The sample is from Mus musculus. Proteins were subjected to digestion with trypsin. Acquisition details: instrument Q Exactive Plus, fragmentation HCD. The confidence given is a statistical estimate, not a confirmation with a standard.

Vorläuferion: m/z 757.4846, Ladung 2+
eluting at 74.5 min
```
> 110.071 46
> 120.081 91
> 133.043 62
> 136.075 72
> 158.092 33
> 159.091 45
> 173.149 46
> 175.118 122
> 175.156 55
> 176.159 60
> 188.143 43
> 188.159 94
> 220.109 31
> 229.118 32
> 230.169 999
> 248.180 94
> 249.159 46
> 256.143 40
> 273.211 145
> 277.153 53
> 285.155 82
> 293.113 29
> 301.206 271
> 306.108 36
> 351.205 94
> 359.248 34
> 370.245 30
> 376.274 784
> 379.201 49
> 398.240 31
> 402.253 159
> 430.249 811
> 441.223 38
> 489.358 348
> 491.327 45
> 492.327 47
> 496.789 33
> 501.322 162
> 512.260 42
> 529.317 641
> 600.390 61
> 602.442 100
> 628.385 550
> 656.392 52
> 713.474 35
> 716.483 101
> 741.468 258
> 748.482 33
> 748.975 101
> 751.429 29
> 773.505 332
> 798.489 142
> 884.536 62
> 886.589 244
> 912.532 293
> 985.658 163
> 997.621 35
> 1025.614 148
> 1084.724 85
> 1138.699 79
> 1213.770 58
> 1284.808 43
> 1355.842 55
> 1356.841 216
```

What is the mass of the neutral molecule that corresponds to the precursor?
Neutral mass: 1512.955 Da; formula: (m/z − 1.00728) × 2.

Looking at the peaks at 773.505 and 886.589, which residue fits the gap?
The interval measures 113.084 and matches leucine or isoleucine (L/I), residue mass 113.084.

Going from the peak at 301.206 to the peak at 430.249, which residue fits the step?
The spacing of 129.043 matches glutamate (E), whose residue mass is 129.043.

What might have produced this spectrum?
[TMT6plex]-AEVVLGNIIK[TMT6plex]
Reliability: secure, 99%

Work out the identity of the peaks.
internal EV 229.118
intact tag 230.169
a1 273.211
internal LGN 285.155
b1 301.206
y1-NH3 359.248
y1 376.274
internal LGNI 398.240
a2 402.253
b2 430.249
y2 489.358
a3 501.322
b3 529.317
a4 600.390
y3 602.442
b4 628.385
a5 713.474
y4 716.483
b5 741.468
p-H2O^2 748.482
p-NH3^2 748.975
y5 773.505
b6 798.489
a7 884.536
y6 886.589
b7 912.532
y7 985.658
a8 997.621
b8 1025.614
y8 1084.724
b9 1138.699
y9 1213.770

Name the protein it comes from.
Voltage-gated potassium channel subunit beta-2 (Kcnab2, P62482), residues 95 to 104.

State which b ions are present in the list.
b1, b2, b3, b4, b5, b6, b7, b8 and b9.